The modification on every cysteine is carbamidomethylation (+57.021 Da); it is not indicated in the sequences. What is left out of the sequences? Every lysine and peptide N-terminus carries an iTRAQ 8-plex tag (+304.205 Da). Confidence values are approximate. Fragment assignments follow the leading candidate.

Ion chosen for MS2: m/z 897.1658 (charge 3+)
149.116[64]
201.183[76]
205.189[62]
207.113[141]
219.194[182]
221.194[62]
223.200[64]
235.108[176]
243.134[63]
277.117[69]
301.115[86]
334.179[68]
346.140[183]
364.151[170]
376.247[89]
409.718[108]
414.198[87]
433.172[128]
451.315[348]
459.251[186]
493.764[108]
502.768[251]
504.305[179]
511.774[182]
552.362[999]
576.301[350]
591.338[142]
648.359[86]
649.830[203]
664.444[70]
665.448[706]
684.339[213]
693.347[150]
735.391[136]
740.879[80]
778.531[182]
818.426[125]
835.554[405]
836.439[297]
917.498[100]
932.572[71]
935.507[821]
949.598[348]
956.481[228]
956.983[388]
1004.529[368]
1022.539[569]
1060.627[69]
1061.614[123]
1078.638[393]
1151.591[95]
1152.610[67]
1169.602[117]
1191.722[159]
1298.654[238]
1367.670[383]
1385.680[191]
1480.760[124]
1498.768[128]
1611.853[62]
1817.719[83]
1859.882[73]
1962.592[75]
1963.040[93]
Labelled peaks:
451.315,y1 +K
552.362,y2 +T
665.448,y3 +I
778.531,y4 +L
835.554,y5 +G
949.598,y6 +N
1078.638,y7 +E
1191.722,y8 +L
376.247,b1 +A
504.305,b2 +Q
591.338,b3 +S
648.359,b4 +G
735.391,b5 +S
836.439,b6 +T
935.507,b7 +V
1022.539,b8 +S
1169.602,b9 +F
1298.654,b10 +E
1385.680,b11 +S
1498.768,b12 +L
1611.853,b13 +L
932.572,y6-NH3
1060.627,y7-H2O
1061.614,y7-NH3
818.426,b6-H2O
917.498,b7-H2O
1004.529,b8-H2O
1151.591,b9-H2O
1367.670,b11-H2O
1480.760,b12-H2O
207.113,SF-CO internal
235.108,SF internal
243.134,LE internal
277.117,FE internal
301.115,ENG internal
334.179,VSF internal
346.140,SFE-H2O internal
364.151,SFE internal
414.198,LENG internal
1152.610,b9-H2O+i
First choice: AQSGSTVSFESLLENGLITK (confidence 99%)
Calculated monoisotopic mass: 2688.4795 Da; Neutral mass: 2688.476 Da

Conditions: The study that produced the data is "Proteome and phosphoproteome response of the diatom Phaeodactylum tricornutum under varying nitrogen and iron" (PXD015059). Taxonomy: Phaeodactylum tricornutum. Mass spectrometer: LTQ Orbitrap Velos.